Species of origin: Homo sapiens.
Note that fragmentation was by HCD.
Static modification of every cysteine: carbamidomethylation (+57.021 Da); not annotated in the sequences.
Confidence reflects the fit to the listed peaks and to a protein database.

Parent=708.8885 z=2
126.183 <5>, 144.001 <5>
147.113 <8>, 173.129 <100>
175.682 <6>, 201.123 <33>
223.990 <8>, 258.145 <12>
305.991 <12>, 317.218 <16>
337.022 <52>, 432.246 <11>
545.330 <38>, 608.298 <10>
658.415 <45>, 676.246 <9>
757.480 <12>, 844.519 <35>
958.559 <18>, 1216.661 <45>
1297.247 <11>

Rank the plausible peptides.
SLGSNNSVILDGLK
How sure: 99%

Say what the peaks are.
147.113: y1 | 173.129: a2 | 201.123: b2 | 258.145: b3 | 317.218: y3 | 432.246: y4 | 545.330: y5 | 658.415: y6 | 757.480: y7 | 844.519: y8 | 958.559: y9 | 1216.661: y12

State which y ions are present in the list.
y1, y3, y4, y5, y6, y7, y8, y9 and y12.

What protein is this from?
Storkhead-box protein 1 (STOX1, Q6ZVD7), residues 944 to 957.

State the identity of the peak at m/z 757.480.
It is y7 at m/z 757.480: the last 7 residues (VILDGLK), charge 1+.

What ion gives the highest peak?
The signal at m/z 173.129 corresponds to a2, namely the first 2 residues (SL), charge 1+, minus CO.